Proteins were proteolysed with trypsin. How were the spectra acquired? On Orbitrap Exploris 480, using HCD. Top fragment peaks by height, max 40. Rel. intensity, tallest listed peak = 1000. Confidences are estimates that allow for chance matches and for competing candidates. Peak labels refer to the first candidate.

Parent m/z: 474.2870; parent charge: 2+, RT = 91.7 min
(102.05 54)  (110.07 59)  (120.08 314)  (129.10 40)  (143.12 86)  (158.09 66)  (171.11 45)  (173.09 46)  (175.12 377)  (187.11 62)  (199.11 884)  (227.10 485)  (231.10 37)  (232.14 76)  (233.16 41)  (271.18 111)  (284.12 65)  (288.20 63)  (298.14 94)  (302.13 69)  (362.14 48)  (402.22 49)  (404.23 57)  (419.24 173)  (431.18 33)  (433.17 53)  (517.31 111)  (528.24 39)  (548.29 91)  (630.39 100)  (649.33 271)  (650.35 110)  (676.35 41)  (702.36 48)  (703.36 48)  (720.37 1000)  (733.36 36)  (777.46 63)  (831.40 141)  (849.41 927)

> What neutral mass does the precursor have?
The neutral mass is 946.559 Da, from (m/z − 1.00728) × 2.

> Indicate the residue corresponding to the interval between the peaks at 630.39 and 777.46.
The difference is 147.07, which corresponds to phenylalanine (F), residue mass 147.07.

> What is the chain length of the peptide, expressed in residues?
8 residues.

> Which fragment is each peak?
175.12 is y1 +R | 404.23 is y3 +TQ | 517.31 is y4 +L | 630.39 is y5 +L | 777.46 is y6 +F | 171.11 is b2 +GL | 158.09 is y1-NH3 | 143.12 is a2 | 120.08 is imm(F)

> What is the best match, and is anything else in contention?
GLFLLTQR
Estimated probability: 99%

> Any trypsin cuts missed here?
None were missed.

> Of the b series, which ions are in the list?
b2.

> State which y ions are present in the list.
y1, y3, y4, y5 and y6.

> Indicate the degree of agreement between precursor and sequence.
The calculated m/z comes out at 474.2873, for an error of -0.6 ppm.